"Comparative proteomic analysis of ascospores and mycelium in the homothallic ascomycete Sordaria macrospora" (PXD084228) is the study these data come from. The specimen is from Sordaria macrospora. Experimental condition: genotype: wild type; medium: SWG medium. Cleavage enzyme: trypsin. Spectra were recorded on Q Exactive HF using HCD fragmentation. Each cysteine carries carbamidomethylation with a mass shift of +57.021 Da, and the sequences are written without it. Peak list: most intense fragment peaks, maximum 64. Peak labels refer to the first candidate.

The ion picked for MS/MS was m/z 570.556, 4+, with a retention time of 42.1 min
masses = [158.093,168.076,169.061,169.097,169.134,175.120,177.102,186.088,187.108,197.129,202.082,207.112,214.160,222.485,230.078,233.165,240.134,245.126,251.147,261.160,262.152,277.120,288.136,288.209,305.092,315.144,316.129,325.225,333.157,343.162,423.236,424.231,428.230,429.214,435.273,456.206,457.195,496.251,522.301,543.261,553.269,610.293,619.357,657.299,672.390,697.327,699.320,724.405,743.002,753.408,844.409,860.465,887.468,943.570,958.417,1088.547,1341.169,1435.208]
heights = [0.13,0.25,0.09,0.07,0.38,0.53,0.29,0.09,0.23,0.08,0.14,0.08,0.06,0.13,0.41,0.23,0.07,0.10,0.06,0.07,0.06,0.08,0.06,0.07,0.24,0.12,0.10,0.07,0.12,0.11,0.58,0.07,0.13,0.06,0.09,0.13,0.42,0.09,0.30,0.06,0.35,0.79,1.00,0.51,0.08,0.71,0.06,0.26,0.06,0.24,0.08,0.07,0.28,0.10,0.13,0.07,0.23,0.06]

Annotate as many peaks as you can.
619.357: y5
423.236: y3
175.120: y1
657.299: b6-18
522.301: y4
168.076: b2-18
158.093: a2
428.230: b4-18
333.157: b3
315.144: b3-18
343.162: int LND
943.570: y8
316.129: b3-17
169.061: b2-17
186.088: b2
860.465: y14(2+)
325.225: int PVK
543.261: b5-17
429.214: b4-17

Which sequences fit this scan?
QGFLNDVYNERPVKPVFTR
Chance of being right: 99%
Competing matches: none

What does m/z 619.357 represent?
At m/z 619.357 the ion is y5, which denotes the last 5 residues (PVFTR), charge 1+.

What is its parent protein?
glutamine--tRNA ligase (SMACR_03036, A0A8S8ZTZ8), residues 97 to 115.

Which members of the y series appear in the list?
y1, y3, y4, y5, y8 and y14.

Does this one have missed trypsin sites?
Missed cleavages: none.